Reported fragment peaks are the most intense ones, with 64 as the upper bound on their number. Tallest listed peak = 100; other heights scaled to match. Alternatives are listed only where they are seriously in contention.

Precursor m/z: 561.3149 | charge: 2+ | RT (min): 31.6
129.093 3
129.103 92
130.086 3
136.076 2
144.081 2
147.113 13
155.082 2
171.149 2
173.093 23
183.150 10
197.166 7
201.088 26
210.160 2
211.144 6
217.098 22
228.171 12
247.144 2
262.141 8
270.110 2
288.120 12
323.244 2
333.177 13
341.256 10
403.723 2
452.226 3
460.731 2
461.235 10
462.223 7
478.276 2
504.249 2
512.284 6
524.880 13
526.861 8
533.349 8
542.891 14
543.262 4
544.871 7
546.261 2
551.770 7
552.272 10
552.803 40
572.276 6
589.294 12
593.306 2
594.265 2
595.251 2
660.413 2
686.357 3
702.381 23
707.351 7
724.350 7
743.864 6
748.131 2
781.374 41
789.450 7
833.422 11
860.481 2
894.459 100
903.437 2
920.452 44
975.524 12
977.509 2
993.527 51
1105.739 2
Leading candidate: KVLGYVEADK - near certain, 99%
Chemical formula: C51H84N12O16; Calculated monoisotopic mass: 1120.6128 Da; Share of listed intensity explained: 62%; Backbone bonds with an ion: 8 of 9; Protein's organism: Homo sapiens; Neutral mass: 1120.615 Da
Explained peaks: y(1)-18 129.103; y(1)-17 130.086; imm. Y 136.076; y(1) 147.113; internal EA-28 173.093; internal EA 201.088; b(2)-18 210.160; b(2)-17 211.144; b(2) 228.171; y(2) 262.141; b(3)-18 323.244; y(3) 333.177; b(3) 341.256; y(4) 462.223; precursor-17^2 552.803; b(6) 660.413; y(6) 724.350; y(7) 781.374; b(7) 789.450; b(8) 860.481; y(8) 894.459; b(9) 975.524; y(9) 993.527

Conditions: The biological source of the sample is Homo sapiens. The fragmentation method was HCD.